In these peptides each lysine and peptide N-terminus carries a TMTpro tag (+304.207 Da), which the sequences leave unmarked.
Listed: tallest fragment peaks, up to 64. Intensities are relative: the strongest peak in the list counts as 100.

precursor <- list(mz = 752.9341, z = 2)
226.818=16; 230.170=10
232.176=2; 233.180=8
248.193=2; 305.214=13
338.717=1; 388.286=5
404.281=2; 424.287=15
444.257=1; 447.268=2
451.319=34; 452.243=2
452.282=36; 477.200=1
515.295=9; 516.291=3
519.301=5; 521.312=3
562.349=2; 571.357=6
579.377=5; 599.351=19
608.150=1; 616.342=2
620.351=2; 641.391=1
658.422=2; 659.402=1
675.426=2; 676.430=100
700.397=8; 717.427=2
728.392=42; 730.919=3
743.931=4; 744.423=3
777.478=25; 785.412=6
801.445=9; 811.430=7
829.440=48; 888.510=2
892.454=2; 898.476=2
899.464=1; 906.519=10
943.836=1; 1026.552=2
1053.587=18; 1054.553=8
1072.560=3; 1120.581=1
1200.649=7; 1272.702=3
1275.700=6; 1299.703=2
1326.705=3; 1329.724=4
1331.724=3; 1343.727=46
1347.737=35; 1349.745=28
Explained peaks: 305.214: whole tag; 424.287: a1; 451.319: y1; 452.282: b1; 562.349: y2-17; 571.357: a2; 579.377: y2; 599.351: b2; 658.422: y3-18; 659.402: y3-17; 676.430: y3; 700.397: a3; 728.392: b3; 743.931: prec-18(2+); 744.423: prec-17(2+); 777.478: y4; 801.445: a4; 811.430: b4-18; 829.440: b4; 888.510: y5-18; 906.519: y5; 1026.552: a6; 1053.587: y6; 1054.553: b6
ID: FFETPQK (0.99)
Matched intensity: 63%; Cleavages seen: 6 of 6; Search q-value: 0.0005; From protein: Mannose-6-phosphate isomerase (manA, Q6MJ64); Residues: 330-336; Organism: Bdellovibrio bacteriovorus; Order not shown by the fragments: none

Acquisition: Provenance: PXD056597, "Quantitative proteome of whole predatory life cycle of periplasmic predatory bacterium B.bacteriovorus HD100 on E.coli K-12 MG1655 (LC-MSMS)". Source organism: Bdellovibrio bacteriovorus HD100. Recorded for this sample: strain: HD100 and K-12 MG1655; material: cell pellet; genotype: wild type; medium: Ca/HEPES buffer. The digestion used trypsin. Instrument | Orbitrap Fusion Lumos.